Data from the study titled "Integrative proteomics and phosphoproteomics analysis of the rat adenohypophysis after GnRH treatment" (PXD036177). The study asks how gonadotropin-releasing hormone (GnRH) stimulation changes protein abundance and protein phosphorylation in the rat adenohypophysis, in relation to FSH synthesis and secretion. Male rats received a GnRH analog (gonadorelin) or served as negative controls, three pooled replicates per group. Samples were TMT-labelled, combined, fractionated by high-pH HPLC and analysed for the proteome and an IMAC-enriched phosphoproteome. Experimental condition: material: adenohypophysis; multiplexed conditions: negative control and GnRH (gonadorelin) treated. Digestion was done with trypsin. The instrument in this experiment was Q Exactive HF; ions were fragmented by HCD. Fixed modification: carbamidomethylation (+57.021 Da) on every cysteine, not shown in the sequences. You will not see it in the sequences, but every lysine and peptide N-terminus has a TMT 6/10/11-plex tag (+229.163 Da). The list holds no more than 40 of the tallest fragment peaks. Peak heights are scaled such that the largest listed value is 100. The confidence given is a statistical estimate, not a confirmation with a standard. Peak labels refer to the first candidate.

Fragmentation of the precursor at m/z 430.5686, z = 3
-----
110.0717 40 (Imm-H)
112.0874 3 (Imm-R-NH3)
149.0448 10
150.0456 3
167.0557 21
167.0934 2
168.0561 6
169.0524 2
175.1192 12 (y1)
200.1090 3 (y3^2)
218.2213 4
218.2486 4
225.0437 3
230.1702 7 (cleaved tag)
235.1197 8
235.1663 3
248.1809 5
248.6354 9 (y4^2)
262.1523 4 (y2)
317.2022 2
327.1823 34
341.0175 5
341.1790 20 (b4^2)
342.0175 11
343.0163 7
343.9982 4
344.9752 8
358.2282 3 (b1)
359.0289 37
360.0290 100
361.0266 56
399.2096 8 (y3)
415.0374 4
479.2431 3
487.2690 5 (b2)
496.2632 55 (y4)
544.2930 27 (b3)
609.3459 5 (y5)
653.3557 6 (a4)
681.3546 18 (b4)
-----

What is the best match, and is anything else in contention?
QEGHLPHSR
P(correct): 99%

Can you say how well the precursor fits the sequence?
A theoretical m/z of 430.5686 puts the error at 0.0 ppm.

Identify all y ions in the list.
y1, y2, y3, y4 and y5.

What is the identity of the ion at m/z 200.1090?
The ion observed at m/z 200.1090 is y3^2. It represents the last 3 residues (HSR), charge 2+.